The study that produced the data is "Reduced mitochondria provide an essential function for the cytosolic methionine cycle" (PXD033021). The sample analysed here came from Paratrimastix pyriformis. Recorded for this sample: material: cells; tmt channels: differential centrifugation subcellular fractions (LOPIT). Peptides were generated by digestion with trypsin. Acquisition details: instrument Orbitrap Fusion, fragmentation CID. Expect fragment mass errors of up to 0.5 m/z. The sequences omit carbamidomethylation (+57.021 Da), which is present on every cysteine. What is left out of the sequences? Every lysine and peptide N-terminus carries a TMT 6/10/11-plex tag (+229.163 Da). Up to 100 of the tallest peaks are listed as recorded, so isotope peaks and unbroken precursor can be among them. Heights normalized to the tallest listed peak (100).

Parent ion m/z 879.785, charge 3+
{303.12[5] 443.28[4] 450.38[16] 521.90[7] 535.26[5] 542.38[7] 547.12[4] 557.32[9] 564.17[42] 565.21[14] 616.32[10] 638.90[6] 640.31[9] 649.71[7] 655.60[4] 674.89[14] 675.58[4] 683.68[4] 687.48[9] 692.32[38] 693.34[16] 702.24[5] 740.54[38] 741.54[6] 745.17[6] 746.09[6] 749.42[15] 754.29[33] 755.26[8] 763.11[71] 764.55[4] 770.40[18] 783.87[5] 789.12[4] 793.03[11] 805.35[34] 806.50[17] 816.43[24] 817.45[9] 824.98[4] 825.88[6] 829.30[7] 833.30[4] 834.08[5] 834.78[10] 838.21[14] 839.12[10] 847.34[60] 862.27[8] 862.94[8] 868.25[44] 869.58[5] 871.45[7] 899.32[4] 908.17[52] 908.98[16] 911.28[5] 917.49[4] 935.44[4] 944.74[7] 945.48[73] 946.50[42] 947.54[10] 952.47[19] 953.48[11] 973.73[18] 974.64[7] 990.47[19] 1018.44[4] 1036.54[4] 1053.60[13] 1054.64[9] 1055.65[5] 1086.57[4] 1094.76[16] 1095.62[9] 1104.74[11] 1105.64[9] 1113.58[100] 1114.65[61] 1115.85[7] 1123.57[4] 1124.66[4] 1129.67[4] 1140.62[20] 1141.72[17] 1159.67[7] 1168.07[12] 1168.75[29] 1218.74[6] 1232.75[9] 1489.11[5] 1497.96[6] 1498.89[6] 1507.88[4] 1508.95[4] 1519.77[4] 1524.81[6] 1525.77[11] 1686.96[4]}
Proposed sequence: GTLDAEEPAPSSLSTFLQNFQR, probability 0.99
Monoisotopic mass: 2636.3285 Da | Backbone bonds with an ion: 13 of 21 | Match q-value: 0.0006 | Protein: E3 ubiquitin-protein ligase HERC2 (PAPYR_6903, A0ABQ8UH86) | Position in protein: 441-462 | Species: Paratrimastix pyriformis | Measured neutral mass: 2636.333 Da | Order not shown by the fragments: G1-D4, P8-A9, P10-L13, Q21-R22
Peak assignments: y2 = 303.12 | y3 = 450.38 | b9^2+ = 557.32 | y4 = 564.17 | y4 isotope = 565.21 | b4 = 616.32 | b11-H2O^2+ = 640.31 | b5 = 687.48 | y5 = 692.32 | y5 isotope = 693.34 | b13-H2O^2+ = 740.54 | b13^2+ = 749.42 | y13^2+ = 763.11 | b14-H2O^2+ = 783.87 | b14^2+ = 793.03 | y6 = 805.35 | y6 isotope = 806.50 | b6 = 816.43 | b6 isotope = 817.45 | y15^2+ = 847.34 | b16-H2O^2+ = 908.17 | y7-NH3 = 935.44 | b7 = 945.48 | b7 isotope = 946.50 | y7 = 952.47 | y7 isotope = 953.48 | b17^2+ = 973.73 | y8-NH3 = 1036.54 | y8 = 1053.60 | y8 isotope = 1054.64 | b19^2+ = 1094.76 | b9 = 1113.58 | b9 isotope = 1114.65 | y9-NH3 = 1123.57 | y9 = 1140.62 | y9 isotope = 1141.72 | b20^2+ = 1168.07 | y13 = 1524.81